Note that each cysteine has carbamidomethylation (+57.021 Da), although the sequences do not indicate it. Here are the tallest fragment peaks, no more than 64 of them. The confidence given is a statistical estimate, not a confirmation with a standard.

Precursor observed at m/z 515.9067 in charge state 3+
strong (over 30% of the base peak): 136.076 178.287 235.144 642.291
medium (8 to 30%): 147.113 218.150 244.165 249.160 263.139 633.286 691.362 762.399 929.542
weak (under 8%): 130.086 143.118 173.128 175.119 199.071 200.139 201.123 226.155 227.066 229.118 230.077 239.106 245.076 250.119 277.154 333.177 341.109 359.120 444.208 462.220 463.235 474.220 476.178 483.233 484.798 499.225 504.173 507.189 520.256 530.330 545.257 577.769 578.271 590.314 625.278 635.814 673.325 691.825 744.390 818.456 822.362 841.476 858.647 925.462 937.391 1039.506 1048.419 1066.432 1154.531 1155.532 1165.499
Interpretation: YVEDNYATKEDAK - 0.99
Mods: none | Molecular formula: C67H100N16O26 | Calculated mass: 1544.6995 Da | Intensity explained: 72% | Backbone bonds with an ion: 12 of 12 | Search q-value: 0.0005 | Protein's organism: Escherichia coli
Peak annotations:
m/z 130.086: y1-NH3
m/z 136.076: Y immonium
m/z 147.113: y1
m/z 200.139: y2-H2O
m/z 201.123: y2-NH3
m/z 218.150: y2
m/z 227.066: int(ED-H2O)
m/z 229.118: int(VE)
m/z 230.077: int(DN)
m/z 235.144: a2
m/z 245.076: int(ED)
m/z 263.139: b2
m/z 333.177: y3
m/z 341.109: int(EDN-H2O)
m/z 359.120: int(EDN)
m/z 444.208: y4-H2O
m/z 462.220: y4
m/z 463.235: y8++
m/z 474.220: int(TKED)
m/z 520.256: y9++
m/z 577.769: y10++
m/z 578.271: y10++ M+1
m/z 590.314: y5
m/z 633.286: y11-H2O++
m/z 642.291: y11++
m/z 691.362: y6
m/z 691.825: y12++
m/z 744.390: y7-H2O
m/z 762.399: y7
m/z 925.462: y8
m/z 1039.506: y9
m/z 1154.531: y10
m/z 1155.532: y10 M+1

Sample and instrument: The sample was taken from Escherichia coli. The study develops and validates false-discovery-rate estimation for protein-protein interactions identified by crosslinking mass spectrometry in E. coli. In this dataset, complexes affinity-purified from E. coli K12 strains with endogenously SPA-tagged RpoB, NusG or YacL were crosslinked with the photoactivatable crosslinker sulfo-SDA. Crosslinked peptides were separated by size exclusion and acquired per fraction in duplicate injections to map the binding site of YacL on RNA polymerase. Experimental condition: run type: fraction series; strain: K12; material: affinity pull-down eluate from cell lysate; genotype: SPA-tagged rpoB; treatment: anti-FLAG pull-down, bait RpoB; extract: sulfo-SDA crosslinked tryptic peptides, peptide size exclusion fraction; fraction: SEC fraction 11. Digestion enzyme: trypsin. Instrument of acquisition: Orbitrap Fusion Lumos.